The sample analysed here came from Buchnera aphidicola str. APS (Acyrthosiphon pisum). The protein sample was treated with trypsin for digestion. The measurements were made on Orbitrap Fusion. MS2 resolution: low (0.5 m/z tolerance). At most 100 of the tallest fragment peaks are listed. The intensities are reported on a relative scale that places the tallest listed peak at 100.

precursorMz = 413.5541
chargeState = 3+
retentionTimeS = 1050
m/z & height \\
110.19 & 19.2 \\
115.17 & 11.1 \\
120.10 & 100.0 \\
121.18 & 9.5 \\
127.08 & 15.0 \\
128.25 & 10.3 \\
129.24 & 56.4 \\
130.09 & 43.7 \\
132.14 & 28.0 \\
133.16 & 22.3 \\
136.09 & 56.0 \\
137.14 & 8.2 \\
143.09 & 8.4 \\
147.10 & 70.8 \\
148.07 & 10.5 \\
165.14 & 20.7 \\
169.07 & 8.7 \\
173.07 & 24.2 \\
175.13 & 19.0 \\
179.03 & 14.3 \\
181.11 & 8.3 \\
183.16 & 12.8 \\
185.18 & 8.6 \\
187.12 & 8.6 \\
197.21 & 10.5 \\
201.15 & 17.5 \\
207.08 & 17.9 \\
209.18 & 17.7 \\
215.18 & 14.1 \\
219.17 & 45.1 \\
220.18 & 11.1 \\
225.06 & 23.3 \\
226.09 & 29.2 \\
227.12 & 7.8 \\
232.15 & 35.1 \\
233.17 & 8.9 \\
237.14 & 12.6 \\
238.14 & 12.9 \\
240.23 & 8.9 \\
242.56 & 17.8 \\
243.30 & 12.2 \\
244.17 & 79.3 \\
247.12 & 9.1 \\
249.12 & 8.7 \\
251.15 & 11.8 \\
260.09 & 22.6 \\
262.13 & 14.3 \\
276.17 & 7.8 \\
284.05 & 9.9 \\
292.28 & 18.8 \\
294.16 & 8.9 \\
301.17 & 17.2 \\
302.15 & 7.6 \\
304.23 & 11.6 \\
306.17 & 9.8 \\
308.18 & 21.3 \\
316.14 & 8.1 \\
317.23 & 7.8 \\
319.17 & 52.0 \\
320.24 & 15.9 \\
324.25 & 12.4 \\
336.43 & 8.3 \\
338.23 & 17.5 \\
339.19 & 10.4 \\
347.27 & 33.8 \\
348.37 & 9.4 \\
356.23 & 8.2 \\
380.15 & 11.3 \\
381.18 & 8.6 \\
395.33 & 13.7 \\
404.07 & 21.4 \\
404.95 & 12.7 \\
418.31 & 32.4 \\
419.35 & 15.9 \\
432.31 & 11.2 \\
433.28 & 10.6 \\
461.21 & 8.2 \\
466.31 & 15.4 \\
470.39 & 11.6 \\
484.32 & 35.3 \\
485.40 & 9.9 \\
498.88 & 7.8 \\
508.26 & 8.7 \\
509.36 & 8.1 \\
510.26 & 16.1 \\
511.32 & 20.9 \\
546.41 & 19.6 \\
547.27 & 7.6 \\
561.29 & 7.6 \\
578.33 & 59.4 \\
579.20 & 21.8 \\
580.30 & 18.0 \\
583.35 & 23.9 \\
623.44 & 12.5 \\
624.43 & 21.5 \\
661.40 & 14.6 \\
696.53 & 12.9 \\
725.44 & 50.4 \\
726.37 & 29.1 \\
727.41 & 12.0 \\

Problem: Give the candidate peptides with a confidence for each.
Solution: {"NQGDQLVHSIK": "almost certain"}

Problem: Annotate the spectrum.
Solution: y1 (147.10); b2-H2O (225.06); b2-NH3 (226.09); y5^2+ (292.28); y3 (347.27); y4-H2O (466.31); y8^2+ (470.39); y4 (484.32); y4 M+1 (485.40); y9^2+ (498.88); y5 (583.35); y6 (696.53)

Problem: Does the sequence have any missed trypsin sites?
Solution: No site was missed.

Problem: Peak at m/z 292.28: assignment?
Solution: At m/z 292.28: y5^2+, corresponding to the last 5 residues (VHSIK), charge 2+.

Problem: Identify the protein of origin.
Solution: Chaperone protein DnaK (dnaK, O32464), residues 537 to 547.

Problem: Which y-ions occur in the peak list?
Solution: y1, y3, y4, y5, y6, y8 and y9.